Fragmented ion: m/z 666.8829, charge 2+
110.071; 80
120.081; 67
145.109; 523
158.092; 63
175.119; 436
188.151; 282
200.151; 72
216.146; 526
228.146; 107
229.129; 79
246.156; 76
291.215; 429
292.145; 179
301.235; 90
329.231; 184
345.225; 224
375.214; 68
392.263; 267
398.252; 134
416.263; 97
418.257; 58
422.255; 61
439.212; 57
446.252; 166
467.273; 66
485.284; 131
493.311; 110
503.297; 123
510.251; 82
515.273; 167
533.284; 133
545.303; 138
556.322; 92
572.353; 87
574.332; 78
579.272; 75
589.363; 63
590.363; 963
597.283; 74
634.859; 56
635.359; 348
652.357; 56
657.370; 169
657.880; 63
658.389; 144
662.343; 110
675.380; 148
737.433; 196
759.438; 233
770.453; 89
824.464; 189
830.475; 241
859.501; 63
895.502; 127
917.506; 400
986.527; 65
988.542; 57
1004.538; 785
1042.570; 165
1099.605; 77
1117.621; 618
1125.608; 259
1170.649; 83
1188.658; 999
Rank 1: (itraq4)-ALSSATIAEVAR (very strong, 99%)
Calculated monoisotopic mass: 1331.7531 Da | Error: -1.4 ppm | Share of listed intensity explained: 53% | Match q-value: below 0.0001 | Protein match: Ankyrin and armadillo repeat-containing protein (Ankar, A2RT91) | Taxon: Mus musculus
Marked peaks:
110.071; 80 (n/a)
120.081; 67 (n/a)
145.109; 523 (whole tag)
158.092; 63 (y1-NH3)
175.119; 436 (y1)
188.151; 282 (a1)
200.151; 72 (n/a)
216.146; 526 (b1)
228.146; 107 (y2-H2O)
229.129; 79 (y2-NH3)
246.156; 76 (y2)
291.215; 429 (n/a)
292.145; 179 (n/a)
301.235; 90 (a2)
329.231; 184 (b2)
345.225; 224 (y3)
375.214; 68 (n/a)
392.263; 267 (n/a)
398.252; 134 (b3-H2O)
416.263; 97 (b3)
418.257; 58 (n/a)
422.255; 61 (n/a)
439.212; 57 (n/a)
446.252; 166 (n/a)
467.273; 66 (n/a)
485.284; 131 (b4-H2O)
493.311; 110 (n/a)
503.297; 123 (b4)
510.251; 82 (n/a)
515.273; 167 (n/a)
533.284; 133 (n/a)
545.303; 138 (y5)
556.322; 92 (b5-H2O)
572.353; 87 (n/a)
574.332; 78 (b5)
579.272; 75 (n/a)
589.363; 63 (n/a)
590.363; 963 (n/a)
597.283; 74 (n/a)
634.859; 56 (n/a)
635.359; 348 (n/a)
652.357; 56 (n/a)
657.370; 169 (b6-H2O)
657.880; 63 (parent-H2O^2)
658.389; 144 (y6)
662.343; 110 (n/a)
675.380; 148 (b6)
737.433; 196 (n/a)
759.438; 233 (y7)
770.453; 89 (b7-H2O)
824.464; 189 (n/a)
830.475; 241 (y8)
859.501; 63 (b8)
895.502; 127 (n/a)
917.506; 400 (y9)
986.527; 65 (y10-H2O)
988.542; 57 (b9)
1004.538; 785 (y10)
1042.570; 165 (n/a)
1099.605; 77 (y11-H2O)
1117.621; 618 (y11)
1125.608; 259 (n/a)
1170.649; 83 (n/a)
1188.658; 999 (n/a)

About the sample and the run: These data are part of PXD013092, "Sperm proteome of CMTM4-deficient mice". Sample: Mus musculus. Sample details: material: sperm; itraq mix: Cmtm4 knockout and wild type. Enzyme: trypsin. Data acquired on Q Exactive.